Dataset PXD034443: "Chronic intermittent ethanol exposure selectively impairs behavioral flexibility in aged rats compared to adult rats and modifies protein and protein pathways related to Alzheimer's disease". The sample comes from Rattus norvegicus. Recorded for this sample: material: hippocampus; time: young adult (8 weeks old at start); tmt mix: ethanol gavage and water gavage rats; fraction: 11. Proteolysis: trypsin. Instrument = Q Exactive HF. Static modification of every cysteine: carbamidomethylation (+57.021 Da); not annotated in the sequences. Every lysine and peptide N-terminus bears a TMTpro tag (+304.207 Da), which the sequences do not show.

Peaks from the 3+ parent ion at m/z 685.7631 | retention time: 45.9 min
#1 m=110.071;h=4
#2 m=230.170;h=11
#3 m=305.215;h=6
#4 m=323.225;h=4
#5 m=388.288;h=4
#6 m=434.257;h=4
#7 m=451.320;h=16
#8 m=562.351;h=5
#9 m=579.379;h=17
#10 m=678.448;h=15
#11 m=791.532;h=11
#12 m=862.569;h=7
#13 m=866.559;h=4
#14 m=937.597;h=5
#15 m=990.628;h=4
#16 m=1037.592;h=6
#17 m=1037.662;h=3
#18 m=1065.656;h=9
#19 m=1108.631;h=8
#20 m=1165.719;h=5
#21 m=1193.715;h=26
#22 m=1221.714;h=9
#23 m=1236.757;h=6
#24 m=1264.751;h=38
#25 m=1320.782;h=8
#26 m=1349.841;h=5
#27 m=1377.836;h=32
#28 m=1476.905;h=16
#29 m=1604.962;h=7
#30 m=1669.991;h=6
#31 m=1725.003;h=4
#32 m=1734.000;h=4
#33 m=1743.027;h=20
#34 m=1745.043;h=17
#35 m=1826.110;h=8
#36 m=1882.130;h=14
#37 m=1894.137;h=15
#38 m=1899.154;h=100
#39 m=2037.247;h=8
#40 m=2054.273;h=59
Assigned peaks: 451.320 y(1); 579.379 y(2); 678.448 y(3); 791.532 y(4); 862.569 y(5); 990.628 y(6); 434.257 b(1); 866.559 b(2); 937.597 b(3); 1065.656 b(4); 1193.715 b(5); 1264.751 b(6); 1377.836 b(7); 1476.905 b(8); 1604.962 b(9); 562.351 y(2)-NH3; 1037.662 a(4); 1165.719 a(5); 1236.757 a(6); 1349.841 a(7); 305.215 tag ion
Best match: EKAQQALVQK - confident, 99%
Formula: C73[13C]21H162N18[15N]6O25
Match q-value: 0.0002
Protein: ATP synthase peripheral stalk subunit b, mitochondrial (Atp5pb, P19511)